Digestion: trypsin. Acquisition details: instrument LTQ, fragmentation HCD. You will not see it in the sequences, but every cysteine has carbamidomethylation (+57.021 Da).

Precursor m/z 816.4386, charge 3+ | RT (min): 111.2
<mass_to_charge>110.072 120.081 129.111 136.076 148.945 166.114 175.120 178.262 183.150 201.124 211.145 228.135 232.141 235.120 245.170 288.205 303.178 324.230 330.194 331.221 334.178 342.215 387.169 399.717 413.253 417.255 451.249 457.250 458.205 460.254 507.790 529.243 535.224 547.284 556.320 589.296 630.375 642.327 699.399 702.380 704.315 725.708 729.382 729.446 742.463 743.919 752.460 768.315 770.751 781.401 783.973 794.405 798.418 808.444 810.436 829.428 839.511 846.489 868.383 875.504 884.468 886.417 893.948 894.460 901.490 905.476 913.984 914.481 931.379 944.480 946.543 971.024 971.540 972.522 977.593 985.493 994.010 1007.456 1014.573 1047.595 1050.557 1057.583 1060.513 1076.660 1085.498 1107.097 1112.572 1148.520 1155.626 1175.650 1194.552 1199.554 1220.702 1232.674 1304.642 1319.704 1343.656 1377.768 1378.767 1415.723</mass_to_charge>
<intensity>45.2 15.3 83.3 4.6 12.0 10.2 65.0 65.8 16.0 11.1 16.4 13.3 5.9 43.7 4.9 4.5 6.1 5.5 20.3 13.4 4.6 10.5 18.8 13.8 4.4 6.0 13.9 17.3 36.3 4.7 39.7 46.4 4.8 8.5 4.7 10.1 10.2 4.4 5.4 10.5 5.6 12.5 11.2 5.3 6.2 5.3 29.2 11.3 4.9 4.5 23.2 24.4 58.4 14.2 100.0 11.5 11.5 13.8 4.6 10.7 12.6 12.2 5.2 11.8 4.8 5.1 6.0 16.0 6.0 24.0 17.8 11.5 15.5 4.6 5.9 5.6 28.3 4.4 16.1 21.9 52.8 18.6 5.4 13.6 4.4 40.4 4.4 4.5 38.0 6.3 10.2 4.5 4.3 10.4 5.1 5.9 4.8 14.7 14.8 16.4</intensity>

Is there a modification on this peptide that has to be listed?
None to report.

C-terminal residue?
R = arginine.

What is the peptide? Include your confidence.
HPIIVTEAEQTVDIPVASTDRR (0.99)

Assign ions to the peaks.
- immonium H, 110.07
- y2(2+), 166.11
- y1, 175.12
- b2, 235.12
- internal-PII, 324.23
- b3-18, 330.19
- y2, 331.22
- y8(2+), 451.25
- y9(2+), 507.79
- y21(3+), 770.75
- parent-18(3+), 810.44
- y15(2+), 829.43
- y8-17, 884.47
- y16(2+), 893.95
- y8, 901.49
- y17(2+), 944.48
- b9-18, 972.52
- y18-17(2+), 985.49
- y18(2+), 994.01
- y9, 1014.57
- y19(2+), 1050.56
- y20(2+), 1107.10
- y10-17, 1112.57
- y21(2+), 1155.63
- b13-18, 1415.72